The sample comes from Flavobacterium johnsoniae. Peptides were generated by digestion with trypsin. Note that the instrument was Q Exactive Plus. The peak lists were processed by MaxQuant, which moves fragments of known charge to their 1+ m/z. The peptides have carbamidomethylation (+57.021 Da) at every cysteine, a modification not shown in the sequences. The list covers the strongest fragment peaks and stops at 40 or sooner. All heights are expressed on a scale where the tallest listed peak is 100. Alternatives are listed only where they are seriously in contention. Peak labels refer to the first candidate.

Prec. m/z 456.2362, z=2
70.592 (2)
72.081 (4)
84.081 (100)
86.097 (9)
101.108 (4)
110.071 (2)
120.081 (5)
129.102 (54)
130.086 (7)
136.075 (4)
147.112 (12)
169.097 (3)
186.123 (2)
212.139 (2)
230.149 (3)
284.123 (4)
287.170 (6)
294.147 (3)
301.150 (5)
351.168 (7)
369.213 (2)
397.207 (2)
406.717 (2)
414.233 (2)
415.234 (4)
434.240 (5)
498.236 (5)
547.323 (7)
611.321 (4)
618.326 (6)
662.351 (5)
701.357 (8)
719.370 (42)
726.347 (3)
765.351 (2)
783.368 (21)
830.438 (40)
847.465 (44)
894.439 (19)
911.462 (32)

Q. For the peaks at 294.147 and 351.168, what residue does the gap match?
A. It works out to 57.021, which fits glycine (G) (residue mass 57.021).

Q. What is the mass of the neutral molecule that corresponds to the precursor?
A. The expression (m/z − 1.00728) × 2 evaluates to 910.458 Da.

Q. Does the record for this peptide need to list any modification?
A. Yes: oxidation on M7.

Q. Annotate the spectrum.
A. 147.112 (y1 +K); 294.147 (y2 +M(ox)); 351.168 (y3 +G); 498.236 (y4 +F); 611.321 (y5 +L); 726.347 (y6 +D); 783.368 (y7 +G); 186.123 (b2 +KG); 301.150 (b3 +D); 414.233 (b4 +L); 618.326 (b6 +FG); 765.351 (b7 +M(ox)); 129.102 (y1-H2O); 130.086 (y1-NH3); 230.149 (y2-CH4SO); 287.170 (y3-CH4SO); 434.240 (y4-CH4SO); 547.323 (y5-CH4SO); 662.351 (y6-CH4SO); 719.370 (y7-CH4SO); 169.097 (b2-NH3); 284.123 (b3-NH3); 397.207 (b4-NH3); 701.357 (b7-CH4SO); 101.108 (a1); 911.462 (p); 84.081 (imm(K-NH3)); 86.097 (imm(L/I)); 120.081 (imm(F))

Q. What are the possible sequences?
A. KGDLFGM(ox)K
Estimated confidence: very strong, 99%